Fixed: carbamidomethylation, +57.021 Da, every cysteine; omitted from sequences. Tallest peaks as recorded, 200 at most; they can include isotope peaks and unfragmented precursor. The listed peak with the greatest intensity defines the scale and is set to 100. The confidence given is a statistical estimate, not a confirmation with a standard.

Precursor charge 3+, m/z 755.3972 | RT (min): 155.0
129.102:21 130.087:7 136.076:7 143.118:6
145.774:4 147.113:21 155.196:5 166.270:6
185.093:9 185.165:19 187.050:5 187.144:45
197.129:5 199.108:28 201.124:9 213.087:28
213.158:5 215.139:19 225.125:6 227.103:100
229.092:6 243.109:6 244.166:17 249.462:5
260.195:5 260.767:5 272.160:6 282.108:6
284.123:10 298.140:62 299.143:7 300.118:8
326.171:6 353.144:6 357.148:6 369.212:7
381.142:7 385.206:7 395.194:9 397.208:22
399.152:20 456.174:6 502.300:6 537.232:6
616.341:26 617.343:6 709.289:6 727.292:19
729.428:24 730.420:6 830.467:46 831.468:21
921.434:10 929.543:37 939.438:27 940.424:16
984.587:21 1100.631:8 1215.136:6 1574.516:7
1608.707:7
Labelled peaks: 147.113 (y(1)+), 260.195 (y(2)+), 502.300 (y(4)+), 616.341 (y(5)+), 729.428 (y(6)+), 830.467 (y(7)+), 929.543 (y(8)+), 213.158 (b(2)+), 385.206 (b(4)+), 939.438 (b(10)+), 129.102 (y(1)-H2O+), 130.087 (y(1)-NH3+), 921.434 (b(10)-H2O+), 185.165 (a(2)+), 284.123 (int(GPE)), 298.140 (int(PEA)), 326.171 (int(VPE)), 357.148 (int(NNQ)), 397.208 (int(VPEA)), 399.152 (int(N[Deamidated]GPE)), 456.174 (int(PEGDG)), 299.143 (int(PEA) M+1), 617.343 (y(5)+ M+1), 831.468 (y(7)+ M+1)
Possible identities:
* VLN[Deamidated]GPEGDGVPEAVVTLNNQIK (very likely)
Chemical formula: C98H162N26O35
Calculated monoisotopic mass: 2263.1696 Da
Bond coverage: 10 of 21

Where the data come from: The sample derives from Homo sapiens. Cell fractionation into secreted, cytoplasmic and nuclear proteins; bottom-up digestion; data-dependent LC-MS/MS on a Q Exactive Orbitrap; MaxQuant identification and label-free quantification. Sample details: strain: primary human umbilical vein endothelial cells (HUVEC); material: cells; extract: nuclear protein fraction; treatment: untreated control; method: Q Exactive, data-dependent label-free. Protease: trypsin. Fragmentation = HCD.